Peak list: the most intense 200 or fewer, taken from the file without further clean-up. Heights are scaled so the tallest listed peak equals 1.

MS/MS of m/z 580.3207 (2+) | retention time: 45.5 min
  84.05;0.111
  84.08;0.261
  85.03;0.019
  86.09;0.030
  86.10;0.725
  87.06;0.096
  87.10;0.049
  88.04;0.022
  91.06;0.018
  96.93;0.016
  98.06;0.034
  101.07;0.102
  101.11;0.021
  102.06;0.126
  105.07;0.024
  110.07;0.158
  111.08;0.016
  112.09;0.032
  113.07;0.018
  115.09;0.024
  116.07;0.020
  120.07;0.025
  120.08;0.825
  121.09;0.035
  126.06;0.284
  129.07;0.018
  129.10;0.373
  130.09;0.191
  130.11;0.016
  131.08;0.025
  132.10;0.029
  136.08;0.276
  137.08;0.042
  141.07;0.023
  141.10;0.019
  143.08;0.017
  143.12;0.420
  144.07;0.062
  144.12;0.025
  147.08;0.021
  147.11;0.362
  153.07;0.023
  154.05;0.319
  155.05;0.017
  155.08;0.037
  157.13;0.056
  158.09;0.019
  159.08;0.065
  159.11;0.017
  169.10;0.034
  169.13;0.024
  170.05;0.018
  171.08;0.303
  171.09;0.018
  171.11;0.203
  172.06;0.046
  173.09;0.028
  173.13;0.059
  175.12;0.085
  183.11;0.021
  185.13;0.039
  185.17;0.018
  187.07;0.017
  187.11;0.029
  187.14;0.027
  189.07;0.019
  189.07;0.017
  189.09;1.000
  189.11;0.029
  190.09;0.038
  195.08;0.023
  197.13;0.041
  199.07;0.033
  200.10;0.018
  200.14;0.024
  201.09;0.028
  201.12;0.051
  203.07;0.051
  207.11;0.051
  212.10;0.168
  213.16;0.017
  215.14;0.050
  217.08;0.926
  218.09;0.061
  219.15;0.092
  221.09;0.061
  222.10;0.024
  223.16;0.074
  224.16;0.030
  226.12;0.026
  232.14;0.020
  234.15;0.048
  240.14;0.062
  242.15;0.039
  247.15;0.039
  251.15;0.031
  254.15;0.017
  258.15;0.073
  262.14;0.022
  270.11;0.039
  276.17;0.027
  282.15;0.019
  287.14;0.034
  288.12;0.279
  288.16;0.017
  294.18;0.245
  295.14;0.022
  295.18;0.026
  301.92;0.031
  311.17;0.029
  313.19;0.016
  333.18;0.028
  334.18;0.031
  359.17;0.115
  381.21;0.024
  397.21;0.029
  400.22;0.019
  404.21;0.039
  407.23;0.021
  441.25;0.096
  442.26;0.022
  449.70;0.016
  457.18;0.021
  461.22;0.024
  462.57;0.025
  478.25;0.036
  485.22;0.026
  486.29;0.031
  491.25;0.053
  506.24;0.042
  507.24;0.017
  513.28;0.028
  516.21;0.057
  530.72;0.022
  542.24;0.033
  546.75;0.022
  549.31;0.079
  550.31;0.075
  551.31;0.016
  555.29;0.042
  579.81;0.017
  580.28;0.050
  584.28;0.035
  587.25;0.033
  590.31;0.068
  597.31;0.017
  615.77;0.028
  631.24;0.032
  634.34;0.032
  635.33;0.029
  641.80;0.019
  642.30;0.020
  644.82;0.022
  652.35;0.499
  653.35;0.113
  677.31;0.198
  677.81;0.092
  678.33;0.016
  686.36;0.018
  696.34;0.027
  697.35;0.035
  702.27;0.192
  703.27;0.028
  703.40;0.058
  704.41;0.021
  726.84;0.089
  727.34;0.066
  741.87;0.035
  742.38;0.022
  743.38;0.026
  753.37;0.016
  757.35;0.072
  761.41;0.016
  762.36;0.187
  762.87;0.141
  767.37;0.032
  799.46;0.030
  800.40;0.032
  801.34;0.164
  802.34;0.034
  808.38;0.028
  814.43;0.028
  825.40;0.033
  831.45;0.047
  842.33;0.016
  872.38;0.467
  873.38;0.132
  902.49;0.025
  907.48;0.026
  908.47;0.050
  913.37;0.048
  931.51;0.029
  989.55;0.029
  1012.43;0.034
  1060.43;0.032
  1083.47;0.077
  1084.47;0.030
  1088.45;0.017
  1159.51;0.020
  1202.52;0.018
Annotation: 84.05 imm Q-NH3, 84.08 imm K-NH3, 86.10 imm L/I, 87.10 imm L/I+i, 88.04 imm D, 101.07 imm Q, 101.11 imm K, 129.10 y1-H2O, 130.09 y1-NH3, 130.11 y1-H2O+i, 143.12 a2, 144.12 a2+i, 147.11 y1, 171.11 b2, 240.14 b3-H2O, 258.15 b3, 262.14 y2, 311.17 b4-H2O, 333.18 y3, 404.21 y4, 407.23 y8-H2O^2, 491.25 y5, 590.31 y6, 686.36 y7-NH3, 703.40 y7, 704.41 y7+i, 814.43 y8-NH3, 831.45 y8, 902.49 y9
Candidate peptides:
1. GISAQIVSAADK (0.99)
Chemical formula: C49H86N14O18 | Calculated monoisotopic mass: 1158.6245 Da | Matched intensity: 22% | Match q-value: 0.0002 | Protein match: Vacuolar protein sorting-associated protein 8 homolog (VPS8, Q8N3P4) | Location: 140-151 | Order not shown by the fragments: G1-I2

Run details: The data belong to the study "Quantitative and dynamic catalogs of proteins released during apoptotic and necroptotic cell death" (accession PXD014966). The sample comes from Homo sapiens. Experimental condition: time: 1 h; method: label-free. The protease used was trypsin. The peptide ions were fragmented by HCD.